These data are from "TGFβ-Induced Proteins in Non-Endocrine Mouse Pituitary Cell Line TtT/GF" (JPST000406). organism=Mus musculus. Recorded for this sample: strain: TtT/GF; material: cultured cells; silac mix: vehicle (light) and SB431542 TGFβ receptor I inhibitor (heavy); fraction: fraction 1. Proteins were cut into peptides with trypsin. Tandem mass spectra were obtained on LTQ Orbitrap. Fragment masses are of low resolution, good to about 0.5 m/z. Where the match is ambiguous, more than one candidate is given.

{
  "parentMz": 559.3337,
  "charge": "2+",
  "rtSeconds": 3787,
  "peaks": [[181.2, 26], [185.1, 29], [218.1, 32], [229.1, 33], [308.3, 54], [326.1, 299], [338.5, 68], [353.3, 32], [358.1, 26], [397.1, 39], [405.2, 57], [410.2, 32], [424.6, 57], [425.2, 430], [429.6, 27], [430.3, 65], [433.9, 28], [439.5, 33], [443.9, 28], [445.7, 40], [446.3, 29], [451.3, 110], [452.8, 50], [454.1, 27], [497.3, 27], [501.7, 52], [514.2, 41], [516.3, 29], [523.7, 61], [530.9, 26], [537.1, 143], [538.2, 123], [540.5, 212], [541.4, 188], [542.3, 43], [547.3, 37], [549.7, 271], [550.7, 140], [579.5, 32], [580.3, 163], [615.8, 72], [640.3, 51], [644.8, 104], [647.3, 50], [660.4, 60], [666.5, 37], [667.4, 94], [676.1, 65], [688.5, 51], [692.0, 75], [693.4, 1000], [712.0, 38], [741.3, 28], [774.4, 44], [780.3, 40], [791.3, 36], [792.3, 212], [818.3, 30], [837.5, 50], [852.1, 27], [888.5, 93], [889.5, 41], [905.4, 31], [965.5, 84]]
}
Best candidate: DPLVIELGQK(+6) (99%)
Mods: a heavy SILAC label on K10
Molecular formula: C44[13C]6H86N12O16
Theoretical neutral mass: 1116.6486 Da
Matched intensity: 49%
Source protein: Peptidyl-prolyl cis-trans isomerase FKBP11 (Fkbp11, Q9D1M7)
Taxon: Mus musculus
Measured neutral mass: 1116.653 Da
Order not shown by the fragments: D1-L3
Fragment annotation:
  451.3 y4
  580.3 y5
  693.4 y6
  792.3 y7
  326.1 b3
  425.2 b4
  667.4 b6
  780.3 b7
  837.5 b8
  965.5 b9
  774.4 y7-H2O
  888.5 y8-NH3
  308.3 b3-H2O
  185.1 a2
  889.5 y8-NH3 M+1